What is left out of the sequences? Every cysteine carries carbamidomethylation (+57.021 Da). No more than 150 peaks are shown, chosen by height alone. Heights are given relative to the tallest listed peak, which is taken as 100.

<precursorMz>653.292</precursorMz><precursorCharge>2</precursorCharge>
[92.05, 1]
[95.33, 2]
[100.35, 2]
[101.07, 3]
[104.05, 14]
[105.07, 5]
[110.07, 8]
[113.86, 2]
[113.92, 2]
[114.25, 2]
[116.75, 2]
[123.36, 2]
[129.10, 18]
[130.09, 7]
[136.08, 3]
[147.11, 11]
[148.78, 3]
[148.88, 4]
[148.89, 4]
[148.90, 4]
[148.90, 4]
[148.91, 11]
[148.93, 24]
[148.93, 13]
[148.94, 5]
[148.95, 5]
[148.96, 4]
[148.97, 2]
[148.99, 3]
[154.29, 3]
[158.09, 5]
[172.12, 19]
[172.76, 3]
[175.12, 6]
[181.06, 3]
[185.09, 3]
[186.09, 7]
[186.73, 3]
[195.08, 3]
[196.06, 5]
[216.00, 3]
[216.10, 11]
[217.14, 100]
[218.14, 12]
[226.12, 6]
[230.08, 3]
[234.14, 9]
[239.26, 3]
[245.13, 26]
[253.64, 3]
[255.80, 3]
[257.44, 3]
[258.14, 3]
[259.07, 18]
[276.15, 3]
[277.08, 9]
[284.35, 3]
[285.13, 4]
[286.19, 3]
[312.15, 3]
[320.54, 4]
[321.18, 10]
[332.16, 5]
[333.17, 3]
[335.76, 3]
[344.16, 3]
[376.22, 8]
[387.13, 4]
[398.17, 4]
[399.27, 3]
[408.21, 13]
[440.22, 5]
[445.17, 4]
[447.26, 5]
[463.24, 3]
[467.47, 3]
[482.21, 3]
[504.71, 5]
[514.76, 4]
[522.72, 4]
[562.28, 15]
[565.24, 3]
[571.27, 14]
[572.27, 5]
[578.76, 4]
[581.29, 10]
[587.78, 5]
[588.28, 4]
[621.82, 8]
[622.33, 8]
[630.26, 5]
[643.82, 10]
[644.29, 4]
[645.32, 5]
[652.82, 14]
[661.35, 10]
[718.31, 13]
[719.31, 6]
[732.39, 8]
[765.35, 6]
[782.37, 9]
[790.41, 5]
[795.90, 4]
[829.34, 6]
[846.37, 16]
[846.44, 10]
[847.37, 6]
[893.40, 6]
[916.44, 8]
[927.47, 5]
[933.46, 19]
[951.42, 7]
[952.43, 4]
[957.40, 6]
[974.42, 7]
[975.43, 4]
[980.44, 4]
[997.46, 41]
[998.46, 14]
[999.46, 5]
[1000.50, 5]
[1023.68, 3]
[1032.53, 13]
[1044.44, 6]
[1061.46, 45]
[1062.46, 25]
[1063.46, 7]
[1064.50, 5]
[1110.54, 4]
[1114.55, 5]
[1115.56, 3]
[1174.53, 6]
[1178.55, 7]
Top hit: MLSQQM[Oxidation]YSSSK - 99%
Modifications: oxidation on M6; Molecular formula: C53H88N14O20S2; Matched intensity: 48%; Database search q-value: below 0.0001; Precursor neutral mass: 1304.569 Da
Explained peaks: a(2) = 217.14 | y(9) = 1061.46 | y(9)-CH4SO = 997.46 | b(2) = 245.13 | y(9) 13C = 1062.46 | y(1)-H2O = 129.10 | y(7) = 846.37 | y(5) = 571.27 | y(9)-CH4SO 13C = 998.46 | Imm-M = 104.05 | y(6) = 718.31 | y(4) = 408.21 | a(2) 13C = 218.14 | y(1) = 147.11 | y(3) = 321.18 | y(2) = 234.14 | y(7)-CH4SO = 782.37 | y(8) = 974.42 | y(9) 13C2 = 1063.46 | y(1)-NH3 = 130.09 | y(7)-NH3 = 829.34 | y(10) = 1174.53 | y(8)-NH3 = 957.40 | y(9)-NH3 = 1044.44 | y(7) 13C = 847.37 | y(6) 13C = 719.31 | b(3) = 332.16 | y(5) 13C = 572.27 | y(9)-CH4SO 13C2 = 999.46 | y(10) 2+ = 587.78 | precursor-H2O 2+ = 644.29 | y(10)-CH4SO = 1110.54 | y(8) 13C = 975.43 | y(10)-H2O 2+ = 578.76 | y(9)-NH3 2+ = 522.72 | Imm-Y = 136.08 | SQQ internal = 344.16 | Imm-Q = 101.07 | b(3) 13C = 333.17

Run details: The specimen is from Prevotella intermedia ATCC 25611 = DSM 20706. Digest: trypsin. Instrument for these spectra: Orbitrap Fusion Lumos.